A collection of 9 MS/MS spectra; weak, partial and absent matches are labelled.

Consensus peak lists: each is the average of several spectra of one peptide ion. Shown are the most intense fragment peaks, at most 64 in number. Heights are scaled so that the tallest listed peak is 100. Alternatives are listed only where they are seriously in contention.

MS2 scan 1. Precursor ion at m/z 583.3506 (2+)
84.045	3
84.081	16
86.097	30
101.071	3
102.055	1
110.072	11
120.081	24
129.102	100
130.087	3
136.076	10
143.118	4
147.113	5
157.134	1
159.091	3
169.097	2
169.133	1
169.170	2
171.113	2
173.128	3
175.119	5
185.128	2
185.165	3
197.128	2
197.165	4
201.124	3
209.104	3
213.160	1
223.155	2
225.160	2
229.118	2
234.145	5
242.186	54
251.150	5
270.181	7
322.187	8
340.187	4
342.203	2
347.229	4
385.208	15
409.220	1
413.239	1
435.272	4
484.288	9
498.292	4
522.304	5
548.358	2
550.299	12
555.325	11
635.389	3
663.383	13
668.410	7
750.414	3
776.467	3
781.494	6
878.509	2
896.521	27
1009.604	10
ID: [+57.0215]-VLDLIAHISK
Est. probability: 99%
Cleavages seen: 9 of 9 | From protein: Glyceraldehyde-3-phosphate dehydrogenase A (gapA, P0A9B2) | Organism: Escherichia coli | Residues whose order the peaks leave open: none
Assignments: 84.081 = imm K-NH3 | 86.097 = imm L/I | 110.072 = imm H | 129.102 = a1 | 130.087 = y1-NH3 | 147.113 = y1 | 157.134 = internal-IA-CO | 173.128 = internal-IS-CO | 185.128 = internal-IA | 201.124 = internal-IS | 209.104 = internal-AH | 223.155 = internal-HI-CO | 229.118 = internal-LD | 234.145 = y2 | 242.186 = a2 | 251.150 = internal-HI | 270.181 = b2 | 322.187 = internal-IAH | 342.203 = internal-LDL | 347.229 = y3 | 385.208 = b3 | 409.220 = internal-AHIS | 413.239 = internal-DLIA | 435.272 = internal-LIAH | 484.288 = y4 | 498.292 = b4 | 555.325 = y5 | 668.410 = y6 | 781.494 = y7 | 878.509 = y8-H2O | 896.521 = y8 | 1009.604 = y9

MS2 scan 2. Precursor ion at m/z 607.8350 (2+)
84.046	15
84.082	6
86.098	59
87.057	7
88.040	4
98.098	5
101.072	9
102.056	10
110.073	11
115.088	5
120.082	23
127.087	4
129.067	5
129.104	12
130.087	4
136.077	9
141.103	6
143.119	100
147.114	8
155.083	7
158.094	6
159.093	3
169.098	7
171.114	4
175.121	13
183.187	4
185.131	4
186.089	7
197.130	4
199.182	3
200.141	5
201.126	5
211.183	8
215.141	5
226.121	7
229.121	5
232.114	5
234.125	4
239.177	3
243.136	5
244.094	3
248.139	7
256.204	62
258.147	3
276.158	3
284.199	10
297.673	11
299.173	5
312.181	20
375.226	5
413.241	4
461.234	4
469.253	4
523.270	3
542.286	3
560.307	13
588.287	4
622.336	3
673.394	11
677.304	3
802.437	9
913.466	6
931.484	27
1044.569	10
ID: [+57.0215]-LLEELGQVEK
Est. probability: 99%
Cleavages seen: 8 of 9 | From protein: Transcription antitermination protein NusB (nusB, P0A780) | Organism: Escherichia coli | Residues whose order the peaks leave open: G6-Q7
Assignments: 84.046 = imm E-H2O | 84.082 = imm K-NH3 | 86.098 = imm L/I | 101.072 = imm Q | 102.056 = imm E | 129.104 = y1-H2O | 130.087 = y1-NH3 | 143.119 = a1 | 147.114 = y1 | 158.094 = internal-GQ-CO | 171.114 = b1 | 186.089 = internal-GQ | 201.126 = internal-VE-CO | 215.141 = internal-LE-CO | 229.121 = internal-VE | 243.136 = internal-LE | 256.204 = a2 | 258.147 = y2-H2O | 276.158 = y2 | 284.199 = b2 | 299.173 = internal-LGQ | 375.226 = y3 | 413.241 = b3 | 542.286 = b4 | 560.307 = y5 | 673.394 = y6 | 802.437 = y7 | 913.466 = y8-H2O | 931.484 = y8 | 1044.569 = y9

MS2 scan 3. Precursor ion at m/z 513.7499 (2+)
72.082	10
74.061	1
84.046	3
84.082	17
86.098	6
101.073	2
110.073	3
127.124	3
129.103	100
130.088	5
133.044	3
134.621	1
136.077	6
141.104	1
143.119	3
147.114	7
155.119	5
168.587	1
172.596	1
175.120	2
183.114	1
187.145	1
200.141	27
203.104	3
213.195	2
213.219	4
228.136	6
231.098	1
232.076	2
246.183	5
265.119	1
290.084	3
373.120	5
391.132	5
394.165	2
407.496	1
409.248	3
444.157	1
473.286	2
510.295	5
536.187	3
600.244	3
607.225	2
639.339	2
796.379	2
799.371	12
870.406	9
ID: [+57.0215]-VAC[+57.0215]ETYVK
Est. probability: 99%
Cleavages seen: 7 of 7 | From protein: S-adenosylmethionine synthase (metK, P0A817) | Organism: Escherichia coli | Residues whose order the peaks leave open: none
Assignments: 72.082 = imm V | 74.061 = imm T | 84.046 = imm E-H2O | 84.082 = imm K-NH3 | 129.103 = a1 | 130.088 = y1-NH3 | 133.044 = imm C(cam) | 136.077 = imm Y | 147.114 = y1 | 200.141 = a2 | 203.104 = internal-ET-CO | 228.136 = b2 | 231.098 = internal-ET | 232.076 = internal-AC[+57.0215] | 246.183 = y2 | 265.119 = internal-TY | 290.084 = internal-C[+57.0215]E | 373.120 = internal-C[+57.0215]ET-H2O | 391.132 = internal-C[+57.0215]ET | 394.165 = internal-ETY | 409.248 = y3 | 510.295 = y4 | 600.244 = b5-H2O | 639.339 = y5 | 799.371 = y6 | 870.406 = y7

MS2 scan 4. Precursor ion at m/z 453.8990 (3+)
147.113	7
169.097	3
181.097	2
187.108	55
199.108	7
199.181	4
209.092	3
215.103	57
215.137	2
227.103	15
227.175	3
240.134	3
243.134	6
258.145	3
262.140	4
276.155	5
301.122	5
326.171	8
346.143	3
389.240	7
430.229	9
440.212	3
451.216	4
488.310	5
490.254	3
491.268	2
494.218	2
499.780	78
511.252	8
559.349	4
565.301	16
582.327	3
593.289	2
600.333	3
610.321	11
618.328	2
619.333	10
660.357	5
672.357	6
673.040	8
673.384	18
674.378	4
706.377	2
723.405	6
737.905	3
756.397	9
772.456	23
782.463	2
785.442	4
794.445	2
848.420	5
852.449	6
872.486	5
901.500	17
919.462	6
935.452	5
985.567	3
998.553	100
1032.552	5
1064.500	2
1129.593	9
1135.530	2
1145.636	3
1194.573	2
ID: DVM[+15.9949]PEVNAVLEK
Est. probability: 99%
Cleavages seen: 10 of 11 | From protein: Glucose-6-phosphate isomerase (pgi, P0A6T1) | Organism: Escherichia coli | Residues whose order the peaks leave open: D1-V2
Assignments: 147.113 = y1 | 187.108 = a2 | 199.108 = internal-PE-CO | 209.092 = internal-PE-H2O | 215.103 = b2 | 215.137 = internal-LE-CO | 227.103 = internal-PE | 243.134 = internal-LE | 258.145 = y2-H2O | 276.155 = y2 | 326.171 = internal-PEV | 389.240 = y3 | 440.212 = internal-PEVN | 488.310 = y4 | 491.268 = y9-NH3++ | 499.780 = y9++ | 511.252 = internal-PEVNA | 559.349 = y5 | 610.321 = internal-PEVNAV | 673.384 = y6 | 674.378 = y6 iso1 | 772.456 = y7 | 901.500 = y8 | 998.553 = y9

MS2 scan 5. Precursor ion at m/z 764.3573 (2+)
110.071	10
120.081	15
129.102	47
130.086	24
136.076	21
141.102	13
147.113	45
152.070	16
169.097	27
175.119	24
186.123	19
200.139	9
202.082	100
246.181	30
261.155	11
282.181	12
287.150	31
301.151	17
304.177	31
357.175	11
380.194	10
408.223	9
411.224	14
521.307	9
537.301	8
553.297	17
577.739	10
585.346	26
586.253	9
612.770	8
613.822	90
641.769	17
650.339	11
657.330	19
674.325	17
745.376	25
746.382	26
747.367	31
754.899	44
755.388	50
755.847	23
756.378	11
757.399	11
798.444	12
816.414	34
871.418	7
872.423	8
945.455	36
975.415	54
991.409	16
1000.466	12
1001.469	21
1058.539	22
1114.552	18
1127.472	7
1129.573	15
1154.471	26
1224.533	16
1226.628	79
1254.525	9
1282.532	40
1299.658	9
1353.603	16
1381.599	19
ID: FRPGTDEGDY[+15.9949]QVK
Est. probability: 99%
Cleavages seen: 6 of 12 | From protein: Translation initiation factor IF-3 (infC, P0A707) | Organism: Escherichia coli | Residues whose order the peaks leave open: F1-R2, P3-D6, E7-D9
Assignments: 120.081 = imm F | 129.102 = y1-H2O | 130.086 = y1-NH3 | 136.076 = imm Y | 147.113 = y1 | 246.181 = y2 | 287.150 = b2-NH3 | 304.177 = b2 | 553.297 = y4 | 577.739 = b10++ | 612.770 = y11++ | 641.769 = b11++ | 674.325 = b6 | 755.847 = parent-NH3++ | 975.415 = b9 | 1154.471 = b10 | 1224.533 = y11 | 1254.525 = a11 | 1282.532 = b11 | 1353.603 = a12 | 1381.599 = b12

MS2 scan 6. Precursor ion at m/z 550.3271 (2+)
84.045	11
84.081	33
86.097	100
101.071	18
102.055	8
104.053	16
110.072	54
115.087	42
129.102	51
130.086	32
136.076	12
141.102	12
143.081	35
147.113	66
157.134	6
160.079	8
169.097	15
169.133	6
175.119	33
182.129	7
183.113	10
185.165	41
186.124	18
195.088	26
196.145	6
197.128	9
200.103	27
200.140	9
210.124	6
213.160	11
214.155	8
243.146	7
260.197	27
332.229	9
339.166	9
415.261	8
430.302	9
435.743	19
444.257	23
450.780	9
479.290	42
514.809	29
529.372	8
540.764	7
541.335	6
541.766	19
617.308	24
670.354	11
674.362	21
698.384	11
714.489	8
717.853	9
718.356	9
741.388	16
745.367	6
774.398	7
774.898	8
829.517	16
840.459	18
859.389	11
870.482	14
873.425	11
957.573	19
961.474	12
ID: AAGANK[+58.0055]VAVIK
Est. probability: 99%
Cleavages seen: 9 of 10 | From protein: Large ribosomal subunit protein bL12 (rplL, P0A7K2) | Organism: Escherichia coli | Residues whose order the peaks leave open: N5-K6
Assignments: 84.081 = imm K-NH3 | 86.097 = imm L/I | 115.087 = a2 | 129.102 = y1-H2O | 130.086 = y1-NH3 | 143.081 = b2 | 147.113 = y1 | 185.165 = internal-VI-CO | 200.103 = b3 | 213.160 = internal-VI | 260.197 = y2 | 415.261 = y7++ | 430.302 = y4 | 450.780 = y8++ | 479.290 = y9++ | 514.809 = y10++ | 529.372 = y5 | 670.354 = b7 | 741.388 = b8 | 829.517 = y7 | 840.459 = b9 | 957.573 = y9

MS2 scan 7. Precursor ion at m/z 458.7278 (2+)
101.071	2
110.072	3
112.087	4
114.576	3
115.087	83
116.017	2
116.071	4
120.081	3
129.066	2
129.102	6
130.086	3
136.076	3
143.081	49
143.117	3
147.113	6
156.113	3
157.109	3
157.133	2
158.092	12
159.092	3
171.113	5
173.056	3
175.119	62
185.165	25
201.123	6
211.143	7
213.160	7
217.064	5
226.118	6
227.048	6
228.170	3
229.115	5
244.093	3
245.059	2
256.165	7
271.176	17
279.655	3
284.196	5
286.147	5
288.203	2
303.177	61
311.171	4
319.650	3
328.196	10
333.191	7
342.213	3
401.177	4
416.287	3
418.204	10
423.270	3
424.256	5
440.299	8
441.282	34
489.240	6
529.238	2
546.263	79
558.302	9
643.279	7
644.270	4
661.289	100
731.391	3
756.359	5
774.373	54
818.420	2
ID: [+43.0058]-VIDGADGAR
Est. probability: 99%
Cleavages seen: 7 of 8 | From protein: Dihydrolipoyllysine-residue acetyltransferase component of pyruvate dehydrogenase complex (aceF, P06959) | Organism: Escherichia coli | Residues whose order the peaks leave open: G7-A8
Assignments: 101.071 = internal-GA-CO | 112.087 = imm R-NH3 | 115.087 = a1 | 129.066 = internal-GA | 143.081 = b1 | 157.109 = y1-H2O | 158.092 = y1-NH3 | 173.056 = internal-DG | 175.119 = y1 | 201.123 = internal-ID-CO | 228.170 = a2 | 229.115 = internal-ID | 244.093 = internal-DGA | 256.165 = b2 | 286.147 = y3-NH3 | 303.177 = y3 | 401.177 = y4-NH3 | 418.204 = y4 | 489.240 = y5 | 529.238 = y6-NH3 | 546.263 = y6 | 643.279 = y7-H2O | 661.289 = y7 | 756.359 = y8-H2O | 774.373 = y8

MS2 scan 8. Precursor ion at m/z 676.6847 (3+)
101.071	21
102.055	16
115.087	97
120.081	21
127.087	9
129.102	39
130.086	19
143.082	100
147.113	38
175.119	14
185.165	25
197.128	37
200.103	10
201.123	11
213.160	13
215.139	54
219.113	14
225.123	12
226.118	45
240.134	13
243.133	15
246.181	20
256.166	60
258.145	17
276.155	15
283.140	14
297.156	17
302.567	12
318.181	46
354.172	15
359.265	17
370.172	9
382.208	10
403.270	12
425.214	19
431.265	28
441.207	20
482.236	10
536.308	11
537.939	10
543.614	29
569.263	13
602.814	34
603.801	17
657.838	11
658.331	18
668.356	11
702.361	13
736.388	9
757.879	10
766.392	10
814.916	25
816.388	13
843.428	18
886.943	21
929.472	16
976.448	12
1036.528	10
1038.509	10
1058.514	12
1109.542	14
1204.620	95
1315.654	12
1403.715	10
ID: [+43.0058]-VLSGPQAQPAGDKAEFIEK
Est. probability: 99%
Cleavages seen: 12 of 18 | From protein: 6-phosphogluconate dehydrogenase, decarboxylating (gnd, P00350) | Organism: Escherichia coli | Residues whose order the peaks leave open: A7-Q8, P9-A10, G11-K13, A14-E15, F16-I17
Assignments: 101.071 = imm Q | 102.055 = imm E | 115.087 = a1 | 120.081 = imm F | 129.102 = y1-H2O | 130.086 = y1-NH3 | 143.082 = b1 | 147.113 = y1 | 200.103 = internal-QA | 201.123 = internal-LS | 215.139 = internal-IE-CO | 225.123 = internal-IE-H2O | 226.118 = internal-PQ | 243.133 = internal-IE | 256.166 = b2 | 258.145 = y2-H2O | 276.155 = y2 | 283.140 = internal-GPQ | 297.156 = internal-PQA | 354.172 = internal-GPQA | 370.172 = internal-SGPQ | 382.208 = b4-H2O | 425.214 = internal-PQAQ | 536.308 = y4 | 602.814 = y11++ | 657.838 = y12-H2O++ | 658.331 = y12-NH3++ | 702.361 = y13++ | 736.388 = y6 | 757.879 = y14-NH3++ | 766.392 = y14++ | 814.916 = y15++ | 843.428 = y16++ | 886.943 = y17++ | 1036.528 = y9 | 1204.620 = y11 | 1315.654 = y12-NH3 | 1403.715 = y13

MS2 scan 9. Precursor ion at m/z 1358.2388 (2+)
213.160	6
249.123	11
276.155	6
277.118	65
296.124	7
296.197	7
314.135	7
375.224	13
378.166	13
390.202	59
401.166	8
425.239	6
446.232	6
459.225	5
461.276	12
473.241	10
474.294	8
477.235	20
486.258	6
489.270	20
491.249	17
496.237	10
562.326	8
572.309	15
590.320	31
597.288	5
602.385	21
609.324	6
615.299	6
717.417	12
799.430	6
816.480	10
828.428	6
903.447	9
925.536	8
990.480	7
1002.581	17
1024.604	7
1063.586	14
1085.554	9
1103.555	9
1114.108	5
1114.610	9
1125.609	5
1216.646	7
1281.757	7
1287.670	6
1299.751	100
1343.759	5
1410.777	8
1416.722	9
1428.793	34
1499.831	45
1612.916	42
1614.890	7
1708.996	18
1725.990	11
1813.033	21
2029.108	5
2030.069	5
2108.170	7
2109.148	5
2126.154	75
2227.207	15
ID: FEIVTPSESILAEPTVSVVDKVVEK
Est. probability: 75%
Next best: FEIVTPSESILAEPTVSVVN[+0.9840]KVVEK [10%]
Assignments under the best match: 213.160 = internal-IV | 249.123 = a2 | 276.155 = y2 | 277.118 = b2 | 296.124 = internal-PSE-H2O | 314.135 = internal-PSE | 375.224 = y3 | 390.202 = b3 | 401.166 = internal-PSES | 461.276 = a4 | 474.294 = y4 | 489.270 = b4 | 562.326 = a5 | 572.309 = b5-H2O | 590.320 = b5 | 602.385 = y5 | 717.417 = y6 | 816.480 = y7 | 903.447 = b8 | 990.480 = b9 | 1002.581 = y9 | 1063.586 = y20++ | 1085.554 = b10-H2O | 1103.555 = b10 | 1114.108 = y21++ | 1114.610 = y21++ iso1 | 1216.646 = b11 | 1287.670 = b12 | 1299.751 = y12 | 1410.777 = y13-H2O | 1416.722 = b13 | 1428.793 = y13 | 1499.831 = y14 | 1612.916 = y15 | 1725.990 = y16 | 1813.033 = y17 | 2029.108 = y19 | 2109.148 = y20-NH3 | 2126.154 = y20 | 2227.207 = y21

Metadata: Taxon: Escherichia coli. Acquired with HCD fragmentation.